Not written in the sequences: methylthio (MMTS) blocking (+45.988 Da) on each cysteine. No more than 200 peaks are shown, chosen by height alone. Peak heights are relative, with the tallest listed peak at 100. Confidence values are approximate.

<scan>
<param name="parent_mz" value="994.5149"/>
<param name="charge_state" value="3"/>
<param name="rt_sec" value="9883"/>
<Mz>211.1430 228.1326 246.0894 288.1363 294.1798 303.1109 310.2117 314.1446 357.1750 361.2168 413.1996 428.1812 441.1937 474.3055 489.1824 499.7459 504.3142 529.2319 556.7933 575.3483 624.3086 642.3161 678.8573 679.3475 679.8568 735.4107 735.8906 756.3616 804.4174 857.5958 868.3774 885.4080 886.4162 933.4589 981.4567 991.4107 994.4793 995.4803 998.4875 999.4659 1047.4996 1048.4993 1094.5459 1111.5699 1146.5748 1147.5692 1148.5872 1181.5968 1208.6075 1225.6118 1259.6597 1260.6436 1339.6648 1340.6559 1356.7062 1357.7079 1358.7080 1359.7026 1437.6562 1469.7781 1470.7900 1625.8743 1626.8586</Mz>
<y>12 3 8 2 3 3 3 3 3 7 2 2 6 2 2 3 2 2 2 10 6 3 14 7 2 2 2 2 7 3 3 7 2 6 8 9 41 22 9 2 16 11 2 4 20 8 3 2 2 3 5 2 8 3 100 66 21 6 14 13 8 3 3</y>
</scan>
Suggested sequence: NAQNTINELLNMGVIPIVNENDTLSVR (99%)
Elemental formula: C126H213N37O44S
Calculated monoisotopic mass: 2980.5288 Da
Precursor mass error: -2.0 ppm
Protein: Glutamate 5-kinase (PRO1, P32264)
Protein positions: 122-148
Protein's organism: Saccharomyces cerevisiae
Peak labels:
m/z 361.2168: y3
m/z 474.3055: y4
m/z 575.3483: y5
m/z 804.4174: y7
m/z 933.4589: y8
m/z 1047.4996: y9
m/z 1146.5748: y10
m/z 1259.6597: y11
m/z 1356.7062: y12
m/z 678.8573: y12^2
m/z 1469.7781: y13
m/z 735.4107: y13^2
m/z 1625.8743: y15
m/z 314.1446: b3
m/z 428.1812: b4
m/z 529.2319: b5
m/z 642.3161: b6
m/z 756.3616: b7
m/z 885.4080: b8
m/z 998.4875: b9
m/z 1111.5699: b10
m/z 1225.6118: b11
m/z 1339.6648: y12-NH3
m/z 624.3086: b6-H2O
m/z 868.3774: b8-NH3
m/z 981.4567: b9-NH3
m/z 1094.5459: b10-NH3
m/z 211.1430: internal-IP
m/z 228.1326: internal-IN
m/z 246.0894: internal-NM
m/z 288.1363: internal-MGV
m/z 303.1109: internal-NMG
m/z 310.2117: internal-VIP
m/z 357.1750: internal-INE
m/z 886.4162: b8 isotope
m/z 1048.4993: y9 isotope
m/z 1147.5692: y10 isotope
m/z 1357.7079: y12 isotope
m/z 1358.7080: y12 2nd isotope
m/z 1359.7026: y12 3rd isotope
m/z 1470.7900: y13 isotope

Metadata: The sample was sourced from Saccharomyces cerevisiae. Experimental condition: material: whole cell lysate, affinity pulldown eluate; medium: YPD; time: mid-exponential phase. Digestion was done with trypsin. Recorded on Q Exactive.